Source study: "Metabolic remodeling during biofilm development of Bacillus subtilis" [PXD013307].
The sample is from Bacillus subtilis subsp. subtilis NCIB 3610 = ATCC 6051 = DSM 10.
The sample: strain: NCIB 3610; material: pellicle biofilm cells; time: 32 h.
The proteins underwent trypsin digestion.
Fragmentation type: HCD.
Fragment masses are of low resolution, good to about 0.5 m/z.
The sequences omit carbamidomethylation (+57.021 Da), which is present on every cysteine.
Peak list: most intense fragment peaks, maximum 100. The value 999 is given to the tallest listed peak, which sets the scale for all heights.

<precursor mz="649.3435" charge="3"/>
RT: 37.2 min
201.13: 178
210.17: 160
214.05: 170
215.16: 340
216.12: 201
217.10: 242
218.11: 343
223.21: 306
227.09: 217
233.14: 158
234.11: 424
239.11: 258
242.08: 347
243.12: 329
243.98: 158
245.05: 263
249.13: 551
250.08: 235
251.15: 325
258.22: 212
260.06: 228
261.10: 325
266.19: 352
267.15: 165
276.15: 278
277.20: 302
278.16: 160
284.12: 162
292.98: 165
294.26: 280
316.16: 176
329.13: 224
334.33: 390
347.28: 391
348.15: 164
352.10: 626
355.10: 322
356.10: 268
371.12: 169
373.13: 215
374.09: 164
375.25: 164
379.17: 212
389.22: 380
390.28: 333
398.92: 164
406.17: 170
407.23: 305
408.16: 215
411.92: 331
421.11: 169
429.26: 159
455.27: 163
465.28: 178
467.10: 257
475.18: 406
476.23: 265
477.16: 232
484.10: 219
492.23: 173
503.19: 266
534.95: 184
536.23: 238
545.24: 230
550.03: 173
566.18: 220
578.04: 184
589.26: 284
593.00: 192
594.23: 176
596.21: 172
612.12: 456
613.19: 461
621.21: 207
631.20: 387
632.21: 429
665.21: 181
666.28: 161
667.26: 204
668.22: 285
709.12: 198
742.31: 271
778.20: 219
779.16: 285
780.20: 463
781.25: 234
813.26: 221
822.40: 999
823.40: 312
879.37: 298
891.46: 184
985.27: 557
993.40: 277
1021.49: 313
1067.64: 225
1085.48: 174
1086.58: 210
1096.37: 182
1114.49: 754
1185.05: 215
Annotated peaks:
- y2 +SK, 234.11
- y3 +I, 347.28
- y4 +Q, 475.18
- y5 +H, 612.12
- y7 +PL, 822.40
- y7^2, 411.92
- y9 +NM, 1067.64
- b2 +IT, 215.16
- b3 +H, 352.10
- b4 +I, 465.28
- b4^2, 233.14
- b6^2 +ED, 355.10
- b7 +A, 780.20
- b8 +V, 879.37
- b9 +N, 993.40
- y3-H2O, 329.13
- b7 isotope, 781.25
- y7 isotope, 823.40
Best candidate: ITHIEDAVNMPLHQISK, 0.99
Modifications: none | Molecular formula: C85H140N24O26S | Monoisotopic mass: 1945.0091 Da | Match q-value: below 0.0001 | Protein match: Uncharacterized HTH-type transcriptional regulator YdfL (ydfL, P96690) | Protein positions: 109-125 | Protein's organism: Bacillus subtilis | Residues the ladder does not order: I1-T2, E5-D6, P11-L12, S16-K17